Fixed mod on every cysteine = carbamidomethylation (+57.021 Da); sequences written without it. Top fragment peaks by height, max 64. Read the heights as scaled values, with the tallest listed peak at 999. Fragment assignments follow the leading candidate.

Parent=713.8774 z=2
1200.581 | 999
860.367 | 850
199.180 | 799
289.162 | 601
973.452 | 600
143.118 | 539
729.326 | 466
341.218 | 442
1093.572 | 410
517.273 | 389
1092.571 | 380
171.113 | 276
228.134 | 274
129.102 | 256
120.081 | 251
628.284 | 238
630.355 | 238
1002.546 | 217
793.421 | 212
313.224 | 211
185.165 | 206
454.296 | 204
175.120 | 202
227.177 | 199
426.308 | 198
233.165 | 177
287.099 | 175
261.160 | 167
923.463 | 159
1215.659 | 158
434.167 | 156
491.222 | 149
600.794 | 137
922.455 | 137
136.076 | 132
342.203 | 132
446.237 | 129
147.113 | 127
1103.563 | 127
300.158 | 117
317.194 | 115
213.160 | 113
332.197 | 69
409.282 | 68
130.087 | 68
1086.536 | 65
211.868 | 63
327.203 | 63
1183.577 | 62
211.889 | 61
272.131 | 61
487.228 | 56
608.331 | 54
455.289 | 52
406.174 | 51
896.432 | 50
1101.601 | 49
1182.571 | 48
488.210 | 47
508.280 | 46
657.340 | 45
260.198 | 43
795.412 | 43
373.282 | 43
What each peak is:
175.120,y1
289.162,y2
491.222,y4
628.284,y5
729.326,y6
860.367,y7
973.452,y8
487.228,y8++
1086.536,y9
1200.581,y11
600.794,y11++
657.340,y12++
227.177,b2
341.218,b4
454.296,b5
272.131,y2-NH3
1182.571,y11-H2O
199.180,a2
313.224,a4
426.308,a5
143.118,IG-CO internal
171.113,IG internal
228.134,IGG internal
1183.577,y11-H2O iso1
Ranking:
  LIGGLIMTHSDNR (almost certain, 99%)
Modified residues: none; Monoisotopic mass: 1425.7398 Da; Mass error: +0.3 ppm; Matched intensity: 58%; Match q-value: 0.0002; Protein: Proline--tRNA ligase 2 (proS2, Q18CD7); Taxon: Clostridioides difficile; Observed mass: 1425.740 Da; Residues whose order the peaks leave open: S10-D11

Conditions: This sample is of Clostridioides difficile 630 origin. The protease used was trypsin. Instrument and fragmentation method: Q Exactive HF, HCD.